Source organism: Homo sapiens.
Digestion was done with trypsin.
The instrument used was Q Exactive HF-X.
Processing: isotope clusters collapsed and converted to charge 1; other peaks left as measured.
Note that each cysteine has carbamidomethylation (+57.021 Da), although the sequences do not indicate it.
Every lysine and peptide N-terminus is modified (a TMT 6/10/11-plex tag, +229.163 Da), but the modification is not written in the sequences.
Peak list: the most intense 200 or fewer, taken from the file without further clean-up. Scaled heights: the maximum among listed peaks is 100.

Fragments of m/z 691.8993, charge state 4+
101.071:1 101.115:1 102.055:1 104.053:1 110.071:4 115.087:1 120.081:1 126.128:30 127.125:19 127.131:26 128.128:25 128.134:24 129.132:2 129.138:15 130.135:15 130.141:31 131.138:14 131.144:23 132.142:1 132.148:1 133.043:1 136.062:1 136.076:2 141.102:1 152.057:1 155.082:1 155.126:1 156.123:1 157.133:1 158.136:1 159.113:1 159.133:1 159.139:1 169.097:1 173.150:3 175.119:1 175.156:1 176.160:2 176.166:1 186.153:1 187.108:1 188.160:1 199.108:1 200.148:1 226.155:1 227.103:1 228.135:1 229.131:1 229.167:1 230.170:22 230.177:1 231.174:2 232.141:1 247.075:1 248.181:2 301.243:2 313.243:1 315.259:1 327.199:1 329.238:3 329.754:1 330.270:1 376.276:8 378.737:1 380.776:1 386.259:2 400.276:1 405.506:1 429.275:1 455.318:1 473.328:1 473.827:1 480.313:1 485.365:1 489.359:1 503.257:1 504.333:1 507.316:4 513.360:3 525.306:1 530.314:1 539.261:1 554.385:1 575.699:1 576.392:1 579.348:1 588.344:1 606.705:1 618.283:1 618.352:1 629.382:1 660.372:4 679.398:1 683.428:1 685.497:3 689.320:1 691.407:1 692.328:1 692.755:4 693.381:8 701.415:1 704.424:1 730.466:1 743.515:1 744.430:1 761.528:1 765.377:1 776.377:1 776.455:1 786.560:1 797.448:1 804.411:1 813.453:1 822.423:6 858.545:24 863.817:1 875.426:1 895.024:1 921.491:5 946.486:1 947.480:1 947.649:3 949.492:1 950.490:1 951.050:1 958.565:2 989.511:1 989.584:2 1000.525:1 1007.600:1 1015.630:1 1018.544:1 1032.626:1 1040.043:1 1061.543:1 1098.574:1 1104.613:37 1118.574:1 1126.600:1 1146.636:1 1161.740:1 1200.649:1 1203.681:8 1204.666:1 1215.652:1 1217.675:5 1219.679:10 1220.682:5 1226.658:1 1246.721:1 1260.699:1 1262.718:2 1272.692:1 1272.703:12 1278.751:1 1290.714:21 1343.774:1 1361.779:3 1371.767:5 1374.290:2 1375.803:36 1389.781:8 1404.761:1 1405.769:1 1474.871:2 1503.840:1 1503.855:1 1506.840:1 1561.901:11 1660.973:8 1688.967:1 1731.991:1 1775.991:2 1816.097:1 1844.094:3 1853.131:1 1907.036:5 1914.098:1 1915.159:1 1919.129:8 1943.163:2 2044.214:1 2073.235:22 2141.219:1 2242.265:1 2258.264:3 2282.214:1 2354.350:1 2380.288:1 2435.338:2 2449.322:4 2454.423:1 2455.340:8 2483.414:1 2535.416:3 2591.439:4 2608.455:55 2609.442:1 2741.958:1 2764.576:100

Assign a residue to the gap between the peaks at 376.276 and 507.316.
The match is methionine (M): gap 131.040, residue mass 131.040.

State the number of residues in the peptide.
The peptide is 17 residues long.

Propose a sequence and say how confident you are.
{"VKGDMDVSVPKVEGEMK": "99%"}

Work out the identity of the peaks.
2764.576 -> parent, 1104.613 -> b(6), 1375.803 -> y(8), 130.141 -> reporter ion, 126.128 -> reporter ion, 127.131 -> reporter ion, 128.128 -> reporter ion, 858.545 -> b(4), 128.134 -> reporter ion, 131.144 -> reporter ion, 230.170 -> cleaved tag, 1290.714 -> b(8), 127.125 -> reporter ion, 130.135 -> reporter ion, 129.138 -> reporter ion, 131.138 -> reporter ion, 1272.703 -> b(8)-18, 1561.901 -> y(10), 1660.973 -> y(11), 1389.781 -> b(9), 376.276 -> y(1), 1203.681 -> b(7), 822.423 -> y(5), 921.491 -> y(6), 1371.767 -> b(9)-18, 1907.036 -> y(13), 507.316 -> y(2), 1361.779 -> a(9), 1844.094 -> b(11), 2258.264 -> b(15), 329.238 -> b(1), 1474.871 -> y(9), 129.132 -> reporter ion, 1943.163 -> b(12), 1262.718 -> a(8), 231.174 -> cleaved tag isotope, 301.243 -> a(1), 989.584 -> b(5), 1775.991 -> y(12), 683.428 -> int. PKVE, 1278.751 -> y(7), 455.318 -> int. PK, 159.113 -> int. VS-28, 1915.159 -> a(12), 1816.097 -> a(11), 554.385 -> int. VPK, 102.055 -> Imm-E, 804.411 -> y(5)-18, 530.314 -> int. KGD, 132.148 -> reporter ion isotope, 169.097 -> int. VS-18, 679.398 -> y(8)-18^2, 132.142 -> reporter ion isotope, 743.515 -> b(3), 187.108 -> int. VS, 104.053 -> Imm-M, 247.075 -> int. DM, 1040.043 -> y(15)^2, 618.352 -> y(3)-18